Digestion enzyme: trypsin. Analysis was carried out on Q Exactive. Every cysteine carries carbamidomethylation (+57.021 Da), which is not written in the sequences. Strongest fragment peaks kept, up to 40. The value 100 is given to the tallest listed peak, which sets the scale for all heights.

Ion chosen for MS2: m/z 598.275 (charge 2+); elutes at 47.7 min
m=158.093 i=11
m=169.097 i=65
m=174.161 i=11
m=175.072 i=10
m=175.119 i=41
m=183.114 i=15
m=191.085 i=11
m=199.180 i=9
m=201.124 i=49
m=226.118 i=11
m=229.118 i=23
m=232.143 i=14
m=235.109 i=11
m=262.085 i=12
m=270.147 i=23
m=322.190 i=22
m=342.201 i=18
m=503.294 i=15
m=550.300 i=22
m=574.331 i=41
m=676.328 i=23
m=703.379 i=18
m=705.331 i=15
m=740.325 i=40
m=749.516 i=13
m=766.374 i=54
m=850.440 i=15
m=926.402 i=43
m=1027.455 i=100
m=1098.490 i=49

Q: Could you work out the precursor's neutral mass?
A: Applying (m/z − 1.00728) × 2 yields 1194.535 Da.

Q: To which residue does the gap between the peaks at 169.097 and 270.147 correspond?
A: The spacing of 101.050 matches threonine (T), whose residue mass is 101.048.

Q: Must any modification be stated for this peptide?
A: The answer is no.

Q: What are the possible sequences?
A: PATCTDEVFR (confidence 0.99)

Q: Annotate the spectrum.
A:
y1-17: 158.093
b2: 169.097
y1: 175.119
int(EV-28): 201.124
int(EV): 229.118
int(TC): 262.085
b3: 270.147
y2: 322.190
y4: 550.300
y6: 766.374
y7: 926.402
y8: 1027.455
y9: 1098.490

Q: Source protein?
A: Coatomer subunit beta (COP2, B8C072, Thalassiosira pseudonana), residues 728 to 737 (other genes whose proteins hold it: 1).

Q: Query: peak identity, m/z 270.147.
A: Identity of m/z 270.147: b3 - the first 3 residues (PAT), charge 1+.